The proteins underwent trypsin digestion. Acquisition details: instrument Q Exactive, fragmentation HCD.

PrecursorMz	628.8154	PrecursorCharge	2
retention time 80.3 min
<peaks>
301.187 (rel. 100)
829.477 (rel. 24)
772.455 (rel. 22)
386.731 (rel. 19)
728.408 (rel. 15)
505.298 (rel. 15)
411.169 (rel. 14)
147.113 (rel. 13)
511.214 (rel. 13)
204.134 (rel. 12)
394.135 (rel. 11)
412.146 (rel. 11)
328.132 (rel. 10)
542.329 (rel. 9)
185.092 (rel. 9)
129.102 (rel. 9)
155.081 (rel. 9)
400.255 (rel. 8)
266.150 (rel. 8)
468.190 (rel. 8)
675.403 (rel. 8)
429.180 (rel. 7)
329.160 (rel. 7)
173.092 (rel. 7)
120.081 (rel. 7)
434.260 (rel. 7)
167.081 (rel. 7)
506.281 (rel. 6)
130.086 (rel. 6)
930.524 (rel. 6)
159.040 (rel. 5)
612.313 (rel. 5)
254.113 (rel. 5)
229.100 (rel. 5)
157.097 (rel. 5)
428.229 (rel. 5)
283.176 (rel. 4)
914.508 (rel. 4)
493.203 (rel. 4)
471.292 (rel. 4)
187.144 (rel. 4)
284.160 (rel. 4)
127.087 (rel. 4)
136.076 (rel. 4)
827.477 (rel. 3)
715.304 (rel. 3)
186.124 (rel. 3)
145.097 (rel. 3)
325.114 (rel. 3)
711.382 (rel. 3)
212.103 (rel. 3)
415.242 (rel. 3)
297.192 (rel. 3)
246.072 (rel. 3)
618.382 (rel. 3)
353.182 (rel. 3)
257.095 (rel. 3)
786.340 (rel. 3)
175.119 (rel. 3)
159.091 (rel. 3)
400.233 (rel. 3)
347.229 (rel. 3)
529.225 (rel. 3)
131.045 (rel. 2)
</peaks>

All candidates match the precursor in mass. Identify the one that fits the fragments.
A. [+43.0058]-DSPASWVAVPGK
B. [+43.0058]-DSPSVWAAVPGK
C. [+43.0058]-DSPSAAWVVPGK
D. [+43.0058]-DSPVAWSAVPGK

B
The counts of b and y ions that match are 10 for A, 15 for B, 9 for C and 10 for D.

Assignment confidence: 90%
Fragment assignments:
- internal PG-CO, 127.087
- y1-H2O, 129.102
- y1-NH3, 130.086
- a1, 131.045
- y1, 147.113
- internal PG, 155.081
- internal SP-CO, 157.097
- b1, 159.040
- immonium W, 159.091
- internal SP-H2O, 167.081
- internal SP, 185.092
- y2-H2O, 186.124
- y2, 204.134
- b2, 246.072
- y3-H2O, 283.176
- y3-NH3, 284.160
- y3, 301.187
- b3-H2O, 325.114
- internal WAA, 329.160
- y4, 400.255
- b4-H2O, 412.146
- internal VWAA, 428.229
- y5, 471.292
- y10^2+, 506.281
- b5-H2O, 511.214
- b5, 529.225
- y6, 542.329
- internal PSVWAA, 612.313
- y7-NH3, 711.382
- b6, 715.304
- y7, 728.408
- b7, 786.340
- y8, 827.477
- y9, 914.508